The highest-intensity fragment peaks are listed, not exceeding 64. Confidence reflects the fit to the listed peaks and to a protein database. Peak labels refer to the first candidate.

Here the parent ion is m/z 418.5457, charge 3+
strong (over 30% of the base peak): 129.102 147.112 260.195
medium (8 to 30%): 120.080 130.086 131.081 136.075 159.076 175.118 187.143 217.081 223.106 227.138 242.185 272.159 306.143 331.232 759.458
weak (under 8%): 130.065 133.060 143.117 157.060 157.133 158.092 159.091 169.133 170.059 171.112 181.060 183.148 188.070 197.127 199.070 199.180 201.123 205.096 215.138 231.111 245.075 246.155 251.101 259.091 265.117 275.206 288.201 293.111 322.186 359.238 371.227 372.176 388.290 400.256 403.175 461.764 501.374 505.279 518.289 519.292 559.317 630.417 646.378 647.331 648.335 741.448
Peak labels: y1 (147.112) | y2 (275.206) | y3 (388.290) | y4 (501.374) | y5 (630.417) | y6 (759.458) | y7 2+ (461.764) | y8 2+ (505.279) | b2 (245.075) | y1-H2O (129.102) | y1-NH3 (130.086) | y6-H2O (741.448) | y6-H2O 2+ (371.227) | a2 (217.081) | EEL internal (372.176) | immonium Y (136.075)
Candidate peptides:
  DESYEELLKK - 0.99
Modified residues: none | Calculated monoisotopic mass: 1252.6187 Da | Bond coverage: 8 of 9 | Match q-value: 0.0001

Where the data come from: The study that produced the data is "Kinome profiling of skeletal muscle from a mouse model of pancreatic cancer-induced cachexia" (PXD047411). The material is from Mus musculus. Recorded for this sample: strain: C57BL/6J; material: quadriceps muscle; extract: multiplexed kinase inhibitor bead enrichment. Peptides were produced with trypsin as the protease. Measured on Q Exactive HF (HCD).